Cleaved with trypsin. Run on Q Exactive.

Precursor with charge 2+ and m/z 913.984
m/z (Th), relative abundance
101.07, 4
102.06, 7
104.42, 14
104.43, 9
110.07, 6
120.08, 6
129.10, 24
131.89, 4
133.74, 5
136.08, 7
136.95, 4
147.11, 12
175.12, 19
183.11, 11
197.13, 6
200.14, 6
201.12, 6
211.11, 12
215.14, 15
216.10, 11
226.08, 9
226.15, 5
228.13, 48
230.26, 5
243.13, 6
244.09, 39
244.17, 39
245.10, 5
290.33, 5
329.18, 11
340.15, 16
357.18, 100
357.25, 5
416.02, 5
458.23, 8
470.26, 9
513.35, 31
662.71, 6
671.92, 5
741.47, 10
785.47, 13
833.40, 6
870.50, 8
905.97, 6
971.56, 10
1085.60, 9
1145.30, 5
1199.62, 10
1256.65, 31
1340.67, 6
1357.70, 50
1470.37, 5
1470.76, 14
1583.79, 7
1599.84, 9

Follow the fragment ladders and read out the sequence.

Precursor m/z 913.984, charge 2+, neutral mass 1825.953 Da.

Starting from water plus a proton (19.018), the y series reads from the C-terminus:
y1 147.11: +128.09 = K
y2 244.17: +97.06 = P
y3 357.25: +113.08 = L/I
y4 513.35: +156.10 = R
y6 741.47: +228.12 = maybe D + L/I, or E + V; order not shown
y7 870.50: +129.03 = E
y8 971.56: +101.06 = T
y9 1085.60: +114.04 = N
y11 1256.65: +171.05 = maybe G + N; order not shown
y12 1357.70: +101.05 = T
y14 1599.84: +242.14 = maybe E + L/I, or K + N; order not shown
MH+ minus the last y ion: 227.12 = maybe A + R, or L/I + N, or Q + V; order not shown

b ions read from the N-terminal end; the starting point is a proton (1.007):
b2 228.13: +227.12 = maybe A + R, or L/I + N, or Q + V; order not shown
b3 357.18: +129.05 = E
b4 470.26: +113.08 = L/I
b? 1583.79: +1113.53 = a gap, not read here
Gap between the last b ion and the whole peptide (MH+, less water): 225.16 = maybe K + P; order not shown

Combined: [227.12 Da]ELT[171.05 Da]NTE[228.12 Da]RLPK. These steps give only the mass of each gap. Mass does not tell L from I, so L stands for either.

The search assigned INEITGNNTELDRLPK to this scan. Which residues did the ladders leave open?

227.12 = IN (calculated 227.127)
171.05 = GN (calculated 171.064)
228.12 = LD (calculated 228.111)
Its calculated mass is 1825.953 Da, and the precursor gives 1825.953.

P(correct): 99%
Peak assignments: 102.06: imm E | 129.10: y1-H2O+ | 147.11: y1+ | 197.13: internal IT-H2O | 200.14: a2+ | 211.11: b2-NH3+ | 215.14: internal IT | 216.10: internal NT | 226.08: internal NE-H2O | 226.15: y2-H2O+ | 228.13: b2+ | 243.13: internal EI | 244.09: internal NE | 244.17: y2+ | 329.18: a3+ | 340.15: b3-NH3+ | 357.18: b3+ | 357.25: y3+ | 458.23: internal NEIT | 470.26: b4+ | 513.35: y4+ | 741.47: y6+ | 870.50: y7+ | 971.56: y8+ | 1085.60: y9+ | 1199.62: y10+ | 1256.65: y11+ | 1340.67: y12-NH3+ | 1357.70: y12+ | 1583.79: b14+ | 1599.84: y14+